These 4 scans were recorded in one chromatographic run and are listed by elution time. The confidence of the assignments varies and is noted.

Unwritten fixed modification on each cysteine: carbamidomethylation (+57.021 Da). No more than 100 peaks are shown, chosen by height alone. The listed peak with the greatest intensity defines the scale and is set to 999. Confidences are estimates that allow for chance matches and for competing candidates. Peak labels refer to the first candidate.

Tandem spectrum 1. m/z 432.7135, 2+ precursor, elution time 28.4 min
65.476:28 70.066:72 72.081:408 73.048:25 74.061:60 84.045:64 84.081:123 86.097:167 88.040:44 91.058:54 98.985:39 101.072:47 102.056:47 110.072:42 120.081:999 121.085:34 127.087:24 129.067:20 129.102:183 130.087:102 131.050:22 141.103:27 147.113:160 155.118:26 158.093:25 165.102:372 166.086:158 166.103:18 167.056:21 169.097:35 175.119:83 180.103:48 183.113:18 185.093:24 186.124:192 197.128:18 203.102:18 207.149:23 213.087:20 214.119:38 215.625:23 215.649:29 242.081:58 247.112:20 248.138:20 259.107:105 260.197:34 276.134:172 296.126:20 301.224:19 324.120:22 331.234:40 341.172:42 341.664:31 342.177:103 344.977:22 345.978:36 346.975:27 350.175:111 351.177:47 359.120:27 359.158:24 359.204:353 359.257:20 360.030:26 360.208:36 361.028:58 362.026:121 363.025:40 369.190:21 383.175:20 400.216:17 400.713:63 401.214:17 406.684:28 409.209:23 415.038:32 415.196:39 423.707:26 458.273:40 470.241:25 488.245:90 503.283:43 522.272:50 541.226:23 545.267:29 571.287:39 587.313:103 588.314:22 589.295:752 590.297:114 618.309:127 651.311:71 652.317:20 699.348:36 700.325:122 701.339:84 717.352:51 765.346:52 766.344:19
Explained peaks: {"120.081": "immonium F", "589.295": "y5", "359.204": "y3", "276.134": "b2", "700.325": "y6-NH3", "590.297": "y5 13C", "350.175": "y6-H2O^2", "259.107": "b2-NH3", "342.177": "y3-NH3", "488.245": "y4", "175.119": "y1", "70.066": "immonium P", "84.045": "immonium E-H2O", "74.061": "immonium T", "717.352": "y6", "101.072": "immonium Q", "102.056": "immonium E", "571.287": "y5-H2O", "360.208": "y3 13C", "699.348": "y6-H2O", "121.085": "immonium F 13C", "423.707": "precursor-H2O^2", "470.241": "y4-H2O", "158.093": "y1-NH3", "359.158": "internal-QTE", "185.093": "internal-PS", "248.138": "a2"}
Top hit: FQTEPSR
Probability: 0.85
Next best: -
Precursor error: -1.5 ppm
Share of listed intensity explained: 47%
Bonds covered: 5 of 6
Protein match: Outer membrane protein beta-barrel domain-containing protein (PBR_0904, D8DVA4)
Measured neutral mass: 863.412 Da
Order not fixed by the main ion series: P5-S6

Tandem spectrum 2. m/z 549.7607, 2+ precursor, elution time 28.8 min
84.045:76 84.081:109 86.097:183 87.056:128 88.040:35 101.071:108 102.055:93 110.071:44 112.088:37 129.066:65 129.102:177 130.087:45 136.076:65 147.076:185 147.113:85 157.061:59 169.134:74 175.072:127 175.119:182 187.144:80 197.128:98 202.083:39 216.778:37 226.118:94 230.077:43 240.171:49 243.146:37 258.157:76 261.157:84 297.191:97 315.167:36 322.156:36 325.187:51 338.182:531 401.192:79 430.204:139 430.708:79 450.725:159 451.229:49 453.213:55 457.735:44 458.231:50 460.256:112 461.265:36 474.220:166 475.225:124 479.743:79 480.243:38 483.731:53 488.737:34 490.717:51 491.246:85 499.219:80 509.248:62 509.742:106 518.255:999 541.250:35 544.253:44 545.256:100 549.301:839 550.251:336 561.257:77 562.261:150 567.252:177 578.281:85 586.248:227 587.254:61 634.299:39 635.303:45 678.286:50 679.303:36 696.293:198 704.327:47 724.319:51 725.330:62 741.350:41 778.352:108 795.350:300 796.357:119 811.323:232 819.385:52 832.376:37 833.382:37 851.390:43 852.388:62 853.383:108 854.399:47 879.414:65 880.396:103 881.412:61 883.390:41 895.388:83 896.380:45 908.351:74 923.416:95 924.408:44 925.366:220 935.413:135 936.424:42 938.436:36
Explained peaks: nothing assigned
Top hit: no confident match
Measured neutral mass: 1097.507 Da

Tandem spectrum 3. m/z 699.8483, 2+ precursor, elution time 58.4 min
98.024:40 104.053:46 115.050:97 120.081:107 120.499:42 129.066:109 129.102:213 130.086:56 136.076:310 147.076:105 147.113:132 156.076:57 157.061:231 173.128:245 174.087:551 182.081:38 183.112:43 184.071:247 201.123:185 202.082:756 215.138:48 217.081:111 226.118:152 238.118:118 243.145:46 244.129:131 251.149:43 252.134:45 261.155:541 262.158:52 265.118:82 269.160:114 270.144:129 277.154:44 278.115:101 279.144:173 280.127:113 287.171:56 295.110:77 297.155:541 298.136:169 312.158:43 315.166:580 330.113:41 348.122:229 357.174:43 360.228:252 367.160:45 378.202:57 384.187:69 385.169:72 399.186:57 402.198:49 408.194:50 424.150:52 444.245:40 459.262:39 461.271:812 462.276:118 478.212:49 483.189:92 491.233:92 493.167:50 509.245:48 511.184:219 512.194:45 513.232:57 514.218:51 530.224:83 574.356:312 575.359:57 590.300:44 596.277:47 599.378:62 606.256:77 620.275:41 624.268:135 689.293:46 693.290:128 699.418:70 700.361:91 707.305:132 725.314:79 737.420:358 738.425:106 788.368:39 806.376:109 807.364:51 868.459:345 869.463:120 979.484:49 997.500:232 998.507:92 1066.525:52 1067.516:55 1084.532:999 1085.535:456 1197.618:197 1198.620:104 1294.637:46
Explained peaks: nothing assigned
Top hit: unassigned
Measured neutral mass: 1397.682 Da

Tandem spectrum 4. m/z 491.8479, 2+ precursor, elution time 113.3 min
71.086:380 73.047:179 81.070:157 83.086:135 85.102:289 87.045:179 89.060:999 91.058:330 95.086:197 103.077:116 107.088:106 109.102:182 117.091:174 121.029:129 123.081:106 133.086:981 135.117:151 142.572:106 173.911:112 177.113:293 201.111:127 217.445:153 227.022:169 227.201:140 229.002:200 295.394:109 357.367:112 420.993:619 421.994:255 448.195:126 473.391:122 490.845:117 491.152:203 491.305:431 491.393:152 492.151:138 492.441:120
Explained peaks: nothing assigned
Top hit: unidentified
Measured neutral mass: 981.681 Da

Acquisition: The sample comes from Segatella baroniae B14. Protein extraction, SDS-PAGE, in-gel tryptic digest, STAGE tips; nano-LC (C18, 110 min gradient) on Q Exactive HF-X, label-free quantification with MaxQuant. Sample conditions: strain: B14; material: cells; medium: M2-B. The sample was digested using trypsin. The method of fragmentation was HCD.